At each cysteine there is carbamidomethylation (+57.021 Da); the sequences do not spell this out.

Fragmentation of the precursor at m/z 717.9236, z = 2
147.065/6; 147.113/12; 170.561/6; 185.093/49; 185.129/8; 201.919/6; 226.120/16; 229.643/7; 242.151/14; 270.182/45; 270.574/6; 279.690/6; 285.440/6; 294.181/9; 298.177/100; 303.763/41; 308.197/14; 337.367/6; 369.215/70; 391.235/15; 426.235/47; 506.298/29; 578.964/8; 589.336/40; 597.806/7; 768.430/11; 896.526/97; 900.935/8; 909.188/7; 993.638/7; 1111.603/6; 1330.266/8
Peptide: [Acetyl]-AALAGLPPLPTPFK, 99%
Molecular formula: C70H111N15O17; Theoretical neutral mass: 1433.8282 Da; Cleavages seen: 9 of 13; Protein: Vesicle trafficking 1 (VTA1, A0A9L0RNQ0); Taxon: Equus caballus; Neutral mass: 1433.833 Da
Fragment annotation:
147.113  y1
294.181  y2
391.235  y3
589.336  y5
896.526  y8
185.093  b2
298.177  b3
369.215  b4
426.235  b5
270.182  a3
185.129  int(AL)
242.151  int(LAG)
308.197  int(LPP)
506.298  int(PPLPT)

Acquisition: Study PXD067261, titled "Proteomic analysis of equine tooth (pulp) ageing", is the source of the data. Sampled organism(s): Equus caballus. The sample: material: dental pulp of cheek tooth; extract: guanidine hydrochloride extract. Enzyme: trypsin. Instrument | Q Exactive HF.